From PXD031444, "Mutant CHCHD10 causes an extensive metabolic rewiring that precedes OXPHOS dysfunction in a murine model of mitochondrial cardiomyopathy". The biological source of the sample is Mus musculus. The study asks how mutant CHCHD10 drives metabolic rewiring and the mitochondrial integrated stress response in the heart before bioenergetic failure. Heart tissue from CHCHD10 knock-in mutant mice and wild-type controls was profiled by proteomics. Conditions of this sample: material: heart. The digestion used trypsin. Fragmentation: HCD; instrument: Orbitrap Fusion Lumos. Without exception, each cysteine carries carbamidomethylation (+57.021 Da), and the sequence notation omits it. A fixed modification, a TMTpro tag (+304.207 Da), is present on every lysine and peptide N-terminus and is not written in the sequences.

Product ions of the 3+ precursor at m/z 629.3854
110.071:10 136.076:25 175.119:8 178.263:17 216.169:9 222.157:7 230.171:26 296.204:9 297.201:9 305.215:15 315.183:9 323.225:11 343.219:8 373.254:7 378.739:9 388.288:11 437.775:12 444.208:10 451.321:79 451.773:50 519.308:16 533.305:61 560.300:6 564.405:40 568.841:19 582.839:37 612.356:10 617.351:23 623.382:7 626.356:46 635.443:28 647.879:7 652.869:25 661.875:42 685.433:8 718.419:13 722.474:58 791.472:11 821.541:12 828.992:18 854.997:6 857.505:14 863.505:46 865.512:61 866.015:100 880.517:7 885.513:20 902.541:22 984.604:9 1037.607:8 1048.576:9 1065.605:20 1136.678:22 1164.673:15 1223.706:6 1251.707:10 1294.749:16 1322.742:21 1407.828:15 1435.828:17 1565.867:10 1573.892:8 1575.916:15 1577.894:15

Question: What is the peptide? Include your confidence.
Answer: RIQAEYVSALK
Certainty: secure, 99%
Not ruled out: -

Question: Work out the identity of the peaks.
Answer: y1+ +K at 451.321 | y2+ +L at 564.405 | y3+ +A at 635.443 | y4+ +S at 722.474 | y5+ +V at 821.541 | y6+ +Y at 984.604 | b5+ at 902.541 | b5++ at 451.773 | b6+ +Y at 1065.605 | b6++ at 533.305 | b7+ +V at 1164.673 | b7++ at 582.839 | b8+ +S at 1251.707 | b8++ at 626.356 | b9+ +A at 1322.742 | b9++ at 661.875 | b10+ +L at 1435.828 | b10++ at 718.419 | y10-H2O+ at 1407.828 | b3-NH3+ at 685.433 | b3-NH3++ at 343.219 | b4-NH3++ at 378.739 | b5-NH3+ at 885.513 | b6-NH3+ at 1048.576 | b8-H2O++ at 617.351 | b9-H2O++ at 652.869 | a6+ at 1037.607 | a7+ at 1136.678 | a8+ at 1223.706 | a9+ at 1294.749 | parent-H2O+++ at 623.382 | immonium Y at 136.076 | intact tag at 305.215